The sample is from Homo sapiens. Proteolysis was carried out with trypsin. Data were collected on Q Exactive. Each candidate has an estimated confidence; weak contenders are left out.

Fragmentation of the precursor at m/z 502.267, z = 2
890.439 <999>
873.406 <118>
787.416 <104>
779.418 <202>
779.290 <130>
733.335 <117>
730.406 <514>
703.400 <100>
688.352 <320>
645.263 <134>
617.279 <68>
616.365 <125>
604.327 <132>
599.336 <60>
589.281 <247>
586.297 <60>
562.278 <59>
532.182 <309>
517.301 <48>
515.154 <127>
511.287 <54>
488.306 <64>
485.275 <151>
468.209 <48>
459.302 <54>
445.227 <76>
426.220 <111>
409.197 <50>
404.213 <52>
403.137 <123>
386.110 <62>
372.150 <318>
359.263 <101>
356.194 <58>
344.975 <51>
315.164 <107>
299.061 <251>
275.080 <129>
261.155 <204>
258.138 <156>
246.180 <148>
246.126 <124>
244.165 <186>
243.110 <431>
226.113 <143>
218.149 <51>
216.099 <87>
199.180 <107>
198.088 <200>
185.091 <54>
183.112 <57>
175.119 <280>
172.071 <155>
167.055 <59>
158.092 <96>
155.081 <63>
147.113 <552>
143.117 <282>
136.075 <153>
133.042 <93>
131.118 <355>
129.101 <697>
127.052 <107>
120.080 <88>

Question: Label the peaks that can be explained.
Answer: {"y(1) +K": 147.113, "y(2) +V": 246.180, "y(3) +I": 359.263, "y(4) +E": 488.306, "y(5) +Q": 616.365, "y(6) +N": 730.406, "y(7) +C(cam)": 890.439, "b(5)": 645.263, "y(1)-H2O": 129.101, "y(5)-NH3": 599.336, "y(7)-NH3": 873.406, "a(2)": 246.126, "internal NQE": 372.150, "internal C(cam)NQ": 403.137, "internal C(cam)NQE": 532.182, "imm(C(cam))": 133.042}

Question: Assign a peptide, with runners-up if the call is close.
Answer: IC(cam)NQEIVK
Chance of being right: 99%

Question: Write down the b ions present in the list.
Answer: b5.